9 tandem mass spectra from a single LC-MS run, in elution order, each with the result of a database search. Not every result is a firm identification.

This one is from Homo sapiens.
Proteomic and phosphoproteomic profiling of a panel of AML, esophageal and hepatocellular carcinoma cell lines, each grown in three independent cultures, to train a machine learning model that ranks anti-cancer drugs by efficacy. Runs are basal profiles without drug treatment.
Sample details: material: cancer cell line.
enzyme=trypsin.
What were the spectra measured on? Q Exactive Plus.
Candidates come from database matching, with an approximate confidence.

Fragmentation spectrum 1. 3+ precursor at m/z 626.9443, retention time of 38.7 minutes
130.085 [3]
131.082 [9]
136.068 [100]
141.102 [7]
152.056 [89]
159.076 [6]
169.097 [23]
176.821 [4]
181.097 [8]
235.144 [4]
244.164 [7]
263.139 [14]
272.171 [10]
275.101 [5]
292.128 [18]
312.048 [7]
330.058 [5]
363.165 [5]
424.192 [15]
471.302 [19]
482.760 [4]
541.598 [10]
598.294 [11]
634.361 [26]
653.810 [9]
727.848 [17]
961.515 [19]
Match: SAPAMQSSGS(ph)FNYARPK
P(correct): 0.40
Alternatives: SAPAMQS(ph)SGSFNYARPK - 0.25; SAPAMQSS(ph)GSFNYARPK - 0.25
Ions assigned (best match):
- y1-NH3, 130.085
- a2, 131.082
- b2, 159.076
- y2, 244.164
- y4, 471.302
- y8-H3PO4²⁺, 482.760
- y11-H3PO4²⁺, 598.294
- y5, 634.361
- y13-H3PO4²⁺, 727.848

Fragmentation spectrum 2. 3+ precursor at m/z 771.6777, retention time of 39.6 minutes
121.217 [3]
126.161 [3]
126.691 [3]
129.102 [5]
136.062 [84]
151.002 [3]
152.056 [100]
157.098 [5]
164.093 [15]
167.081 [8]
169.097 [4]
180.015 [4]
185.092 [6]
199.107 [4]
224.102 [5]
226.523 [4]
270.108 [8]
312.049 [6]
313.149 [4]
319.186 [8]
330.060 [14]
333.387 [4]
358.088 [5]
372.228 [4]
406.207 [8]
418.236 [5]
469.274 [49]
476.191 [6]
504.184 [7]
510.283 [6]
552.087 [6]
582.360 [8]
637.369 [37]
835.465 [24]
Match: ESAAPAS(ph)PAPS(ph)PAPSPTPAPPQK
P(correct): 0.20
Alternatives: ES(ph)AAPASPAPS(ph)PAPSPTPAPPQK - 0.15; ESAAPAS(ph)PAPSPAPS(ph)PTPAPPQK - 0.10; ES(ph)AAPASPAPSPAPS(ph)PTPAPPQK - 0.05
Ions assigned (best match):
- y1-H2O, 129.102
- b3-H2O, 270.108
- y6²⁺, 319.186
- y3, 372.228
- y8²⁺, 418.236
- y4, 469.274
- int PAS(ph)PA, 504.184
- y10²⁺, 510.283
- y6, 637.369
- y8, 835.465

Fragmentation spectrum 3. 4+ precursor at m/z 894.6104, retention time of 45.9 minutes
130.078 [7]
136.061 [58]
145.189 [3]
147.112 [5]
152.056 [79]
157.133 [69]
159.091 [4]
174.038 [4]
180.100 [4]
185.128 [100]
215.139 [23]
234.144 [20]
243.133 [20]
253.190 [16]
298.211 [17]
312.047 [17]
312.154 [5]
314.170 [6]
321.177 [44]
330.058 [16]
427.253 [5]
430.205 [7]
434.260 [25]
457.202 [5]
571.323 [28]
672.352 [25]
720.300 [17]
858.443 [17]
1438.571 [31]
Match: IALESEGRPEEQM(ox)ESDNC(cam)S(ph)GGDDDWTHLSSK
P(correct): 0.35
Alternatives: IALESEGRPEEQM(ox)ES(ph)DNC(cam)SGGDDDWTHLSSK - 0.35; IALES(ph)EGRPEEQM(ox)ESDNC(cam)SGGDDDWTHLSSK - 0.20
Ions assigned (best match):
- y1, 147.112
- a2, 157.133
- imm W, 159.091
- b2, 185.128
- int LE-CO, 215.139
- y2, 234.144
- int LE, 243.133
- b3, 298.211
- int ALE, 314.170
- y3, 321.177
- b4, 427.253
- int SEGR, 430.205
- y4, 434.260
- y5, 571.323
- y7, 858.443

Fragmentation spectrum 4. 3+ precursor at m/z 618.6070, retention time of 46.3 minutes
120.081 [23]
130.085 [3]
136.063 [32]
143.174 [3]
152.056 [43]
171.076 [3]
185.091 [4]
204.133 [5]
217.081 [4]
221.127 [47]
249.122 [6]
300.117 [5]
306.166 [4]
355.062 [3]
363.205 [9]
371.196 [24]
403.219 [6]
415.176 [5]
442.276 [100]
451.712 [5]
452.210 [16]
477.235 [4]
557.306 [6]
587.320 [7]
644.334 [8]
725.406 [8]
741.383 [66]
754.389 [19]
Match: TFS(ph)DTTHGSVPSDPLGR
P(correct): 0.40
Alternatives: TFSDTT(ph)HGSVPSDPLGR - 0.20; TFSDT(ph)THGSVPSDPLGR - 0.15; TFSDTTHGS(ph)VPSDPLGR - 0.15
Ions assigned (best match):
- imm F, 120.081
- int PS, 185.091
- int DT, 217.081
- a2, 221.127
- b2, 249.122
- int PSD, 300.117
- y7²⁺, 371.196
- b8-H3PO4²⁺, 415.176
- y4, 442.276
- y5, 557.306
- y6, 644.334
- y7, 741.383

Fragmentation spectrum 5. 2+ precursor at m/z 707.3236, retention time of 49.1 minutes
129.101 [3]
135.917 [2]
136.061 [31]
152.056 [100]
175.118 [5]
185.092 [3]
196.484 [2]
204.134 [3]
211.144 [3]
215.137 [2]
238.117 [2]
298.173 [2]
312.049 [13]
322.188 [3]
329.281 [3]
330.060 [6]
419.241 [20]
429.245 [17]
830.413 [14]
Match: LPSTSGS(ph)EGVPFR
P(correct): 0.90
Ions assigned:
- y1, 175.118
- b2, 211.144
- b3, 298.173
- y2, 322.188
- y3, 419.241
- y8-H3PO4, 830.413

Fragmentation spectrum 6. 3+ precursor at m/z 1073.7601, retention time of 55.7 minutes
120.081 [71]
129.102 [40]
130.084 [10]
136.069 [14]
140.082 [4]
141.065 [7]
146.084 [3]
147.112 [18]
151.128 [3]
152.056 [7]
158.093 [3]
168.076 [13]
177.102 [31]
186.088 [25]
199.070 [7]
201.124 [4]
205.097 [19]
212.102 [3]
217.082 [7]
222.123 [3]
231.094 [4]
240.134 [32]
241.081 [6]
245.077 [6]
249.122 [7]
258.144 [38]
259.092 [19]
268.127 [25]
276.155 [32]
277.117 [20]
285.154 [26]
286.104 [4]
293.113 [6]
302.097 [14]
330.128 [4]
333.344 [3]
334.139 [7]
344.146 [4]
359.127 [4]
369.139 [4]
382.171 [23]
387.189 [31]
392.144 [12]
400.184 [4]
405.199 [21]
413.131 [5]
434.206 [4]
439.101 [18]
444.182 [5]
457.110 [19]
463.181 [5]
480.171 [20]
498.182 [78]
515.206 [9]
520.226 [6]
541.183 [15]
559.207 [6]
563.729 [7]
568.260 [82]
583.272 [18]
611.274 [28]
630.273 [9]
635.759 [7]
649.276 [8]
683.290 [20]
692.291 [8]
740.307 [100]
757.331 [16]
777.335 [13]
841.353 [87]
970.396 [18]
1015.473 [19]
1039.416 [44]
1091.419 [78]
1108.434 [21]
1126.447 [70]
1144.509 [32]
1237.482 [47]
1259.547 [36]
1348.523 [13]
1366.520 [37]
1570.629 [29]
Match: QGVDDIEKFEDEGAGFEESS(ph)ETGDYEEK
P(correct): 0.90
Alternatives: QGVDDIEKFEDEGAGFEES(ph)SETGDYEEK - 0.10
Ions assigned (best match):
- imm F, 120.081
- y1-H2O, 129.102
- y1-NH3, 130.084
- y1, 147.112
- a2, 158.093
- b2-H2O, 168.076
- int GF-CO, 177.102
- b2, 186.088
- int ES-H2O, 199.070
- int GF, 205.097
- int ES, 217.082
- int EE-H2O, 241.081
- int ED, 245.077
- int FE-CO, 249.122
- y2-H2O, 258.144
- int EE, 259.092
- b3-NH3, 268.127
- y2, 276.155
- int FE, 277.117
- b3, 285.154
- int YE, 293.113
- int DEG, 302.097
- int VDD, 330.128
- int GFE, 334.139
- int DDI, 344.146
- b4-H2O, 382.171
- y3-H2O, 387.189
- int FED, 392.144
- b4, 400.184
- y3, 405.199
- b8-H2O²⁺, 434.206
- int GFEE, 463.181
- b5-NH3, 498.182
- b5, 515.206
- y10-H3PO4²⁺, 563.729
- y4, 568.260
- b6-NH3, 611.274
- b11-NH3²⁺, 630.273
- y5, 683.290
- y6, 740.307
- b7, 757.331
- y7, 841.353
- y8, 970.396
- b9-NH3, 1015.473
- y9-H3PO4, 1039.416
- y10-H3PO4, 1126.447
- b10-NH3, 1144.509
- b11-NH3, 1259.547

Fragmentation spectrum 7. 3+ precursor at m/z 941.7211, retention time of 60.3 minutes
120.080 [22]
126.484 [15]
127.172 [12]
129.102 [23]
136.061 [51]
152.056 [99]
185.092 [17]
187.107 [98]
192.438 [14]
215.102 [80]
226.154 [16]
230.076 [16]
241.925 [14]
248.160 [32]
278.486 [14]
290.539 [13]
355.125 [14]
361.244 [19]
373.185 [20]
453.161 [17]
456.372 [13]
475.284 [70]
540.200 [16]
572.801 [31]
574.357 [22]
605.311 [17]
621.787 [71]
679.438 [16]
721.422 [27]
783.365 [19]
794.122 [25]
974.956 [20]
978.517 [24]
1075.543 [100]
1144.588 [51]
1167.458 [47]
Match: DVMSDETNNEETESPS(ph)QEFVNITK
P(correct): 0.90
Ions assigned:
- imm F, 120.080
- y1-H2O, 129.102
- int SP, 185.092
- a2, 187.107
- b2, 215.102
- y2, 248.160
- y3, 361.244
- y4, 475.284
- y10-H3PO4²⁺, 572.801
- y5, 574.357
- y10²⁺, 621.787
- y6, 721.422
- y8, 978.517
- y10-H3PO4, 1144.588

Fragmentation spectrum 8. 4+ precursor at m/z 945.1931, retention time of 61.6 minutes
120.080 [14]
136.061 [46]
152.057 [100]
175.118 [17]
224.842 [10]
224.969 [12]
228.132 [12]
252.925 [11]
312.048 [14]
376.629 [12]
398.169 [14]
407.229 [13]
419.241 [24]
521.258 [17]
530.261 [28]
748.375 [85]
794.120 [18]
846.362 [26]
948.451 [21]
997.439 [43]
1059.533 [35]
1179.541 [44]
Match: AQHTLPQDPAIVQSSLGSASAS(ph)PFQPHVPYS(ph)PFR
P(correct): 0.35
Alternatives: AQHTLPQDPAIVQSSLGS(ph)ASASPFQPHVPYS(ph)PFR - 0.10; AQHTLPQDPAIVQSSLGSAS(ph)ASPFQPHVPYS(ph)PFR - 0.10
Ions assigned (best match):
- imm F, 120.080
- y1, 175.118
- y3, 419.241
- b10-H2O²⁺, 521.258
- b10²⁺, 530.261
- y6-H3PO4, 748.375
- y6, 846.362
- y18-H3PO4²⁺, 997.439
- b10, 1059.533
- y9, 1179.541

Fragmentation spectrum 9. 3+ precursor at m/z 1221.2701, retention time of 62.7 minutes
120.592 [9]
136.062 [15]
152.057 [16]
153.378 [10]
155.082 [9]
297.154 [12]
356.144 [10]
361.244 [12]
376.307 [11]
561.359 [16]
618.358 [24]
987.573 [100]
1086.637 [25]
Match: TAS(ph)PLPLRPDAPVEKS(ph)PEETATQVPSLESLTLK
P(correct): 0.30
Alternatives: T(ph)AS(ph)PLPLRPDAPVEKSPEETATQVPSLESLTLK - 0.10; T(ph)ASPLPLRPDAPVEKS(ph)PEETATQVPSLESLTLK - 0.10
Ions assigned (best match):
- b2-H2O, 155.082
- int PEE, 356.144
- y3, 361.244
- y5, 561.359
- y9, 987.573
- y10, 1086.637